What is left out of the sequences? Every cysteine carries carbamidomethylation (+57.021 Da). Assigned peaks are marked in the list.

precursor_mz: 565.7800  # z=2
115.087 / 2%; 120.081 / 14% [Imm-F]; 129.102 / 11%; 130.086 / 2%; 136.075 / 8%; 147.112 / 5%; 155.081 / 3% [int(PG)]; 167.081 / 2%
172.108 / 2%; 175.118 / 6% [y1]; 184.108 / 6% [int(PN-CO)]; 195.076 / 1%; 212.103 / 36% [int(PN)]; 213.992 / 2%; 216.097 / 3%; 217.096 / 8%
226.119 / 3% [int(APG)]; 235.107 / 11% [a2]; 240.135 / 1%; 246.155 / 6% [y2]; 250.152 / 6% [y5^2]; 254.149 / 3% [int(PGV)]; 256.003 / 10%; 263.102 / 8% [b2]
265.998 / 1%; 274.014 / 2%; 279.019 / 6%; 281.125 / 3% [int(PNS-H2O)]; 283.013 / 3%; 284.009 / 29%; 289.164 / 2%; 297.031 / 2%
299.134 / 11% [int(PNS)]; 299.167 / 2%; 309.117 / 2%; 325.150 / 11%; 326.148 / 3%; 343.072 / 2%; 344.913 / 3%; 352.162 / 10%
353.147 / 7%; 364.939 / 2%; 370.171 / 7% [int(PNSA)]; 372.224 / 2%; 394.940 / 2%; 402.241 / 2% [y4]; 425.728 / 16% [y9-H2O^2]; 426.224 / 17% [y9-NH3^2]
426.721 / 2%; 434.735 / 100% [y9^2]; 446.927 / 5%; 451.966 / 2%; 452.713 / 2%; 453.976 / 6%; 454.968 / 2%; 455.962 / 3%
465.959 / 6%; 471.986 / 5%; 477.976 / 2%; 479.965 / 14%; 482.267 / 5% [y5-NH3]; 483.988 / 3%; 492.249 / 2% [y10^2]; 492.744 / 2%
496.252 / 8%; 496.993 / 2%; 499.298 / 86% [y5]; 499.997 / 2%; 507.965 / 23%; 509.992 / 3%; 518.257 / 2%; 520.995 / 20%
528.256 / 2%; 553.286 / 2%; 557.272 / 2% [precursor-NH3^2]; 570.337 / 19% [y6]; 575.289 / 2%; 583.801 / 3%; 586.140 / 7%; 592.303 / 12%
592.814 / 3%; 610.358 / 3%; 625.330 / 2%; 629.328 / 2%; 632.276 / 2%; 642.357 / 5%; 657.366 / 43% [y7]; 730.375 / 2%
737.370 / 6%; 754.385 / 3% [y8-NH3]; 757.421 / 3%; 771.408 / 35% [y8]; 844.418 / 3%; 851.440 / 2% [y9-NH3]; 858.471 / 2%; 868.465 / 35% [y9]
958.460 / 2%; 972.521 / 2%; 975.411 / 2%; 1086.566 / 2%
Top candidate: FDPNSAPGVAR (0.90)
Modified residues: none; Elemental formula: C49H75N15O16; Matched intensity: 60%; Protein match: Suppressor of cytokine signaling 6 (SOCS6, O14544); Residues: 346-356; Organism: Homo sapiens; Neutral mass: 1129.545 Da; Stretches of unproven order: G8-V9

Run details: The origin of the sample is Homo sapiens. Peptides were fragmented with HCD.